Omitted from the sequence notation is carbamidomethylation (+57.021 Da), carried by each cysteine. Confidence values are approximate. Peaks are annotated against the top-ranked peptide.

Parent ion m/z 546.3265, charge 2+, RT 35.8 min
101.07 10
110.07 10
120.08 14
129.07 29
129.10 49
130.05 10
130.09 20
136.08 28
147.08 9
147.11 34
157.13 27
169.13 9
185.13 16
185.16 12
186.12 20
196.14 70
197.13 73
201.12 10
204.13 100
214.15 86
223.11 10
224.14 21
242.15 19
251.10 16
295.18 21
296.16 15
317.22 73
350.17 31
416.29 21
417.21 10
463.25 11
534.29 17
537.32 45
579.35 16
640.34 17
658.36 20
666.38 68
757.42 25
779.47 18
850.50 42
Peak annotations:
* 147.11 = y1 +K
* 204.13 = y2 +G
* 317.22 = y3 +I
* 416.29 = y4 +V
* 579.35 = y5 +Y
* 666.38 = y6 +S
* 779.47 = y7 +L
* 850.50 = y8 +A
* 242.15 = b2 +QI
* 129.10 = y1-H2O
* 130.09 = y1-NH3
* 186.12 = y2-H2O
* 224.14 = b2-H2O
* 295.18 = b3-H2O
* 296.16 = b3-NH3
* 658.36 = b6-H2O
* 757.42 = b7-H2O
* 101.07 = a1
* 214.15 = a2
* 537.32 = precursor-H2O++
* 157.13 = internal-IA-CO
* 185.13 = internal-IA
* 201.12 = internal-LS
* 223.11 = internal-SY-CO
* 251.10 = internal-SY
* 350.17 = internal-SYV
* 463.25 = internal-LSYV
* 136.08 = Y immonium
Call: QIALSYVIGK
Est. probability: 0.99
Mods: none; Elemental formula: C51H86N12O14; Theoretical neutral mass: 1090.6386 Da; Precursor error: -0.2 ppm; Source protein: Alpha-2-macroglobulin isoform X1 (LOC106612536, A0ABM3FAW8); Organism: Salmo salar; Observed mass: 1090.638 Da; Order taken from the database: Q1-I2

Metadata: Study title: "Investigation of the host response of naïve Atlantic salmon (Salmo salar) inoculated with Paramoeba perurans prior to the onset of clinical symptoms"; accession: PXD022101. The sample was prepared from Salmo salar. Recorded for this sample: material: blood serum. The digesting enzyme was trypsin. The instrument was Q Exactive, and the fragmentation method was HCD.